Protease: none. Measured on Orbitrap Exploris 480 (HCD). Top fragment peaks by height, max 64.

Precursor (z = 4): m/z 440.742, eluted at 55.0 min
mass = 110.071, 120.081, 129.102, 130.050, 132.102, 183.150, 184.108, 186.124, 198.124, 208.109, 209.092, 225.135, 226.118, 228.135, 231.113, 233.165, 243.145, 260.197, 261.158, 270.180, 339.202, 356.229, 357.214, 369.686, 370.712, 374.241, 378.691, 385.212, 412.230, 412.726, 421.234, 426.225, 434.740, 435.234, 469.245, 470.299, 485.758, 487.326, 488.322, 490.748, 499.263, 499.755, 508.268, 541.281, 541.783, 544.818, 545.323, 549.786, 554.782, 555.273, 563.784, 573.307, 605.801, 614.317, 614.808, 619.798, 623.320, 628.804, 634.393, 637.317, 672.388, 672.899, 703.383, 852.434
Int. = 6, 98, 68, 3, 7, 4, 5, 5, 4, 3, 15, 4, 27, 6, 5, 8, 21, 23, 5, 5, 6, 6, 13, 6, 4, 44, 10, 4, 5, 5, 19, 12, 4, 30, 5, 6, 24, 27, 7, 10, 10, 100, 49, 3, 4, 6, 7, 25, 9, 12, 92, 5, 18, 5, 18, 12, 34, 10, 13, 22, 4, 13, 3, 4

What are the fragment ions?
{"132.102": "y_1+ +I", "260.197": "y_2+ +K", "374.241": "y_3+ +N", "487.326": "y_4+ +I", "634.393": "y_5+ +F", "378.691": "b_6++", "435.234": "b_7++ +L", "499.755": "b_8++ +E", "563.784": "b_9++ +Q", "637.317": "b_10++ +F", "356.229": "y_3-H2O+", "357.214": "y_3-NH3+", "470.299": "y_4-NH3+", "369.686": "b_6-H2O++", "852.434": "b_7-NH3+", "426.225": "b_7-H2O++", "490.748": "b_8-H2O++", "554.782": "b_9-H2O++", "555.273": "b_9-NH3++", "628.804": "b_10-NH3++", "228.135": "internal-IN", "233.165": "internal-FI-CO", "243.145": "internal-NK", "261.158": "internal-FI", "120.081": "F immonium"}

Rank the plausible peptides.
1) EERRQGLEQFINKI [99%]

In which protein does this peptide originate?
Sorting nexin-12 (SNX12, Q9UMY4, Homo sapiens), residues 117 to 130.

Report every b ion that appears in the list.
b6, b7, b8, b9 and b10.

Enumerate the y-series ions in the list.
y1, y2, y3, y4 and y5.